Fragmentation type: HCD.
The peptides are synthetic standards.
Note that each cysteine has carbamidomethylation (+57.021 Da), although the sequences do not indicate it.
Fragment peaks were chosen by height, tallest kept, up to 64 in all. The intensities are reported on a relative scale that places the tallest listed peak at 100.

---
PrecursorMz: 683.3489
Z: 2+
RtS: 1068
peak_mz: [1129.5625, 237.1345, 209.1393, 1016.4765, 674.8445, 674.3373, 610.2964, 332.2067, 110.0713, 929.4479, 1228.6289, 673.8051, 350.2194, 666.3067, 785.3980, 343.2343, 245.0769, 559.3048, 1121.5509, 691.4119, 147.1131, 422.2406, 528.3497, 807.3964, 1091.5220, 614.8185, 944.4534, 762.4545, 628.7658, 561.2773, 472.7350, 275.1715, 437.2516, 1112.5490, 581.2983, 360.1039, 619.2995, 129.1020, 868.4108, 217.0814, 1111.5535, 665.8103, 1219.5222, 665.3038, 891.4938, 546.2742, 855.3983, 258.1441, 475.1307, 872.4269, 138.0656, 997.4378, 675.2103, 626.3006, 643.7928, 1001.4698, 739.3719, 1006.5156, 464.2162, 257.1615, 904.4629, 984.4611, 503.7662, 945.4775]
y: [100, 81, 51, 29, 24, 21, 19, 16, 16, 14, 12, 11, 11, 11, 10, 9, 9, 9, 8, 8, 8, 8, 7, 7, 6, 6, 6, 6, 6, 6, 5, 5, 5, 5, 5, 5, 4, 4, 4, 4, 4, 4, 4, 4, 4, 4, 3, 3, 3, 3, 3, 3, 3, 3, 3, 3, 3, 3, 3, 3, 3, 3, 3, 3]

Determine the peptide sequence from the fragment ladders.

For the precursor at m/z 683.3489 in charge state 2+, the neutral mass is 1364.683 Da.

Take water plus a proton (19.018) as the start and read the y series from the C-terminus:
y1 147.1131: +128.0953 = K
y2 275.1715: +128.0584 = Q
y3 422.2406: +147.0691 = F
y4 559.3048: +137.0642 = H
y6 785.3980: +226.0932 = a mass that would fit E + P
y7 872.4269: +87.0289 = S
y8 929.4479: +57.0210 = G
y9 1016.4765: +87.0286 = S
y10 1129.5625: +113.0860 = L/I
y11 1228.6289: +99.0664 = V
What remains between the final y ion and the whole peptide (MH+)? 137.06 = H

For the b series, read from the N-terminus and start from a proton (1.007):
b2 237.1345: +236.1272 = a mass that would fit H + V
b3 350.2194: +113.0849 = L/I
b4 437.2516: +87.0322 = S
b6 581.2983: +144.0467 = a mass that would fit G + S
b8 807.3964: +226.0981 = a mass that would fit E + P
b9 944.4534: +137.0570 = H
b10 1091.5220: +147.0686 = F
Taking water and the last b ion from MH+ leaves 256.16 = a mass that would fit K + Q

What the steps support is HVLSGS[226.0981 Da]HFQK; they leave the rest open. Mass does not tell L from I, so L stands for either.

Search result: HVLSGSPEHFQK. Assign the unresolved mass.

- PE: calculated 226.095, observed 226.0981
Calculated mass 1364.684 Da; observed 1364.683 Da.

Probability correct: 0.99
Assignments:
* 1129.5625 = y10
* 237.1345 = b2
* 209.1393 = a2
* 1016.4765 = y9
* 674.8445 = parent-NH3^2
* 674.3373 = parent-H2O^2
* 610.2964 = b11^2
* 332.2067 = b3-H2O
* 110.0713 = imm(H)
* 929.4479 = y8
* 1228.6289 = y11
* 350.2194 = b3
* 785.3980 = y6
* 559.3048 = y4
* 147.1131 = y1
* 422.2406 = y3
* 807.3964 = b8
* 1091.5220 = b10
* 614.8185 = y11^2
* 944.4534 = b9
* 472.7350 = b9^2
* 275.1715 = y2
* 437.2516 = b4
* 1112.5490 = y10-NH3
* 581.2983 = b6
* 129.1020 = y1-H2O
* 1111.5535 = y10-H2O
* 546.2742 = b10^2
* 855.3983 = y7-NH3
* 258.1441 = y2-NH3
* 872.4269 = y7
* 257.1615 = y2-H2O
Likely co-fragmented peptide: DEDDEAYGKPVK/2 at m/z 683.31, with b2 245.0769, y3 343.2343, b3 360.1039, b4 475.1307, y5 528.3497, b6 675.2103, y6 691.4119, y7 762.4545, y8 891.4938, y9 1006.5156, y10 1121.5509